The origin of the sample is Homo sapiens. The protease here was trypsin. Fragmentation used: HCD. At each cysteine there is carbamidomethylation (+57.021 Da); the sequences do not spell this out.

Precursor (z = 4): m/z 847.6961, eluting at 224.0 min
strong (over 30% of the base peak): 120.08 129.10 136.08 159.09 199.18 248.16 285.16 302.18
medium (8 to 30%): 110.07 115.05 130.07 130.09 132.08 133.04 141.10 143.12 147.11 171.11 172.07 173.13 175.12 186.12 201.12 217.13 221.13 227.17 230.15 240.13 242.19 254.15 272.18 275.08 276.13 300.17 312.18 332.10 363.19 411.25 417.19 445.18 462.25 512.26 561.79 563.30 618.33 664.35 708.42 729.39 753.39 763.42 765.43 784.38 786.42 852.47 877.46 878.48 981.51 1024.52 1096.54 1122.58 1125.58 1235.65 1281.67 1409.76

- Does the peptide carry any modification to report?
  Yes, the peptide has oxidation on M12.

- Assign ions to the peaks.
  y(1) +K (147.11), y(2) +T (248.16), y(3) +D (363.19), y(4) +V (462.25), y(5) +T (563.30), y(6) +T (664.35), y(7) +V (763.42), y(8) +N (877.46), y(9) +F (1024.52), y(10) +T (1125.58), y(12) +GV (1281.67), y(13) +K (1409.76), b(2) +IG (171.11), b(3) +N (285.16), b(4) +C (445.18), y(1)-H2O (129.10), y(1)-NH3 (130.09), y(2)-H2O (230.15), a(2) (143.12), a(4) (417.19), int GN (172.07), int VT-CO (173.13), int KG (186.12), int VT (201.12), int LK (242.19), int LW-CO (272.18), int NC (275.08), int LW (300.17), int GNC (332.10), F immonium (120.08), C(cam) immonium (133.04), W immonium (159.09)

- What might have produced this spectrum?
  * IGNCPFSQRLFM(+15.99)VLWLKGVTFNVTTVDTK	99%

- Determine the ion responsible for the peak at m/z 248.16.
  What appears at m/z 248.16 is y(2), namely the last 2 residues (TK), charge 1+.